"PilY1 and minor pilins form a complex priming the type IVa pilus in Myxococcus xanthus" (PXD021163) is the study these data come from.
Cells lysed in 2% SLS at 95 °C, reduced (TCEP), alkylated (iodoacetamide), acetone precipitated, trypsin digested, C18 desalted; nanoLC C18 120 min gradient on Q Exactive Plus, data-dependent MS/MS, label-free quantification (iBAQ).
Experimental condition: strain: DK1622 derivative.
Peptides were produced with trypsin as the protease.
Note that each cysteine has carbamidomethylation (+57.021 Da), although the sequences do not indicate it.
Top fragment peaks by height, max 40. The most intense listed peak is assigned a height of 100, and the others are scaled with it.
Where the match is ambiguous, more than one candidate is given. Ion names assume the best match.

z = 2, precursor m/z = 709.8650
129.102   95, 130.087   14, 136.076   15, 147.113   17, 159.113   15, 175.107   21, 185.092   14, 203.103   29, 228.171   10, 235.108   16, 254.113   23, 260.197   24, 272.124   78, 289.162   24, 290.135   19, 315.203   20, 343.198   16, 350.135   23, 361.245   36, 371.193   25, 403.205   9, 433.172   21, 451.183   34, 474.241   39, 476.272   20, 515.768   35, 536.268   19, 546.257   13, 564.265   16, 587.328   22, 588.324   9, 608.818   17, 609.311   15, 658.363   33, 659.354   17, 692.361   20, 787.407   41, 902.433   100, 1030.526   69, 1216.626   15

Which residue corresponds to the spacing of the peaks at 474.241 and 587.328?
The distance between the peaks is 113.087, which fits the residue mass of leucine or isoleucine (L/I), 113.084.

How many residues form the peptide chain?
Peptide length = 13 residues.

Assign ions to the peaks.
289.162	y2 +NR
403.205	y3 +N
474.241	y4 +A
587.328	y5 +I
658.363	y6 +A
787.407	y7 +E
902.433	y8 +D
1030.526	y9 +K
515.768	y9(2+)
1216.626	y11 +SV
608.818	y11(2+)
203.103	b2 +TT
290.135	b3 +S
185.092	b2-H2O
272.124	b3-H2O
371.193	b4-H2O
175.107	a2
228.171	VK internal
315.203	SVK internal
343.198	VKD internal

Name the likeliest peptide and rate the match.
- TTSVKDEAIANNR, 99%

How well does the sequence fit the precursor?
Since the calculated m/z is 709.8653, the error works out to -0.5 ppm.